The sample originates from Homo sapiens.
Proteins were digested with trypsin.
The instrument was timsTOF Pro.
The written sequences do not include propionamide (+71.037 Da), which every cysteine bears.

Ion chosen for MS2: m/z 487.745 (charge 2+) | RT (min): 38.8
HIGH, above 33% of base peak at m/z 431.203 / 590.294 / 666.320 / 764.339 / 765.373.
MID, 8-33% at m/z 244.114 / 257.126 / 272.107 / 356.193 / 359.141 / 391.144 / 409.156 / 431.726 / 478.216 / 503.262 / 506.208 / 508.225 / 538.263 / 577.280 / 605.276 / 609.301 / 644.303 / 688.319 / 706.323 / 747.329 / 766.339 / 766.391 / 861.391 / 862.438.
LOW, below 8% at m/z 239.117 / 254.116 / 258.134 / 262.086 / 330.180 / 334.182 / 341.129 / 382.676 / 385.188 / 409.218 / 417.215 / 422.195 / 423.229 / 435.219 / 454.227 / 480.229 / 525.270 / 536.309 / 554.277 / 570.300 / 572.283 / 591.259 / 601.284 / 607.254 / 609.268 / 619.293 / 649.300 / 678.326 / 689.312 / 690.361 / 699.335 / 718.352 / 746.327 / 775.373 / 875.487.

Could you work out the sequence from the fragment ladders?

From precursor m/z 487.745 and charge 2+, the neutral mass comes to 973.475 Da.

y fragments, read from the C-terminus, starting with one water and one proton (19.018):
y2 257.126: +238.108 = a gap that could be H + T
y3 356.193: +99.067 = V
y4 503.262: +147.069 = F
y5 590.294: +87.032 = S
y6 764.339: +174.045 = C(+71.04)
y7 861.391: +97.052 = P
From the last y ion up to MH+: 113.09 = L/I

Take a proton (1.007) as the start and read the b series from the N-terminus:
b(n) 385.188: +384.181 = unidentified residues
b(n) 619.293: +234.105 = a gap that could be A + Y, or F + S, or H + P
b(n) 718.352: +99.059 = V
Mass difference, last b ion to MH+ minus H2O: 238.12 = a gap that could be H + T

What the steps support is LPCSFV[238.108]; they leave the rest open. Each L may be isoleucine.

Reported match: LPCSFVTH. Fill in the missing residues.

TH weighs 238.107, for the gap of 238.108.
Calculated mass 973.469 Da; observed 973.475 Da.

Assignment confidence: 99%
Peak identities: {"y2+": 257.126, "y3+": 356.193, "y4+": 503.262, "y5+": 590.294, "y6+": 764.339, "y6++": 382.676, "y7+": 861.391, "y7++": 431.203, "b3+": 385.188, "b5+": 619.293, "b6+": 718.352, "y2-H2O+": 239.117, "y5-H2O+": 572.283, "y6-H2O+": 746.327, "y7-H2O++": 422.195, "b5-H2O+": 601.284, "a6+": 690.361, "PCS-H2O internal": 341.129, "PCS internal": 359.141, "CSF-H2O internal": 391.144, "CSF internal": 409.156, "PCSF internal": 506.208, "CSFV internal": 508.225, "PCSFV internal": 605.276, "PCSFVT internal": 706.323}